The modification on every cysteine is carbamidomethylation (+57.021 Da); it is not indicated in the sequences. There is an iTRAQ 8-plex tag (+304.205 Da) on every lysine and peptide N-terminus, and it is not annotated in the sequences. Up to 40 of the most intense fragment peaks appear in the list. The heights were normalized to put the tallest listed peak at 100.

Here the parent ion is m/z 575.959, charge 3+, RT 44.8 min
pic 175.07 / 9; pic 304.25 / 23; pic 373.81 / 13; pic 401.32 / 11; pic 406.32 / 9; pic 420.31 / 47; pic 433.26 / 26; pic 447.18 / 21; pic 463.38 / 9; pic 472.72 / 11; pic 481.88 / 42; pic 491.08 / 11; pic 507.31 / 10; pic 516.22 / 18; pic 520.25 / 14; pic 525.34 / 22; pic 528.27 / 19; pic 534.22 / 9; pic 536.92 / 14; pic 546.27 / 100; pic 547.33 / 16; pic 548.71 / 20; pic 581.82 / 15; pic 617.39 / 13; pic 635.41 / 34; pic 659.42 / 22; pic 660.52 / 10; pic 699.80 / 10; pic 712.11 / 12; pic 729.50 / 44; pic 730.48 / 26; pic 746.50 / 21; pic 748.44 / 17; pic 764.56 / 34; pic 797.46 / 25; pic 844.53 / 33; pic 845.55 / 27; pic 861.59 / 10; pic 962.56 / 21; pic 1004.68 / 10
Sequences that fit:
  TGTAEM(+15.99)S(-18.01)SILEER	likely, 80%
  TGTAE(-18.01)M(+15.99)SSILEER	long shot, 5%
  another sequence or form	long shot, 15%
The fragments leave the site open.
Marked peaks for the leading candidate:
175.07 y1+ +R
304.25 y2+ +E
433.26 y3+ +E
659.42 y5+ +IL
746.50 y6+ +S
373.81 y6++
962.56 y8+ +M(+15.99)S(-18.01)
481.88 y8++
406.32 b1+ +T
463.38 b2+ +G
635.41 b4+ +TA
764.56 b5+ +E
491.08 b7++ +M(+15.99)S(-18.01)
534.22 b8++ +S
712.11 b11++ +ILE
528.27 y4-H2O+
797.46 y7-H2O+
617.39 b4-H2O+
525.34 b8-H2O++
546.27 y4+ or y9++
581.82 y10++ or b9-H2O++
660.52 y5+ 13C

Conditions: organism=Rattus rattus. Recorded for this sample: material: INS-1E insulinoma cells; strain: INS-1E. The proteins had been digested by trypsin. Mass spectrometer: LTQ Orbitrap Velos. Fragmentation method: CID. Low-resolution MS/MS; allow 0.5 m/z on fragment masses.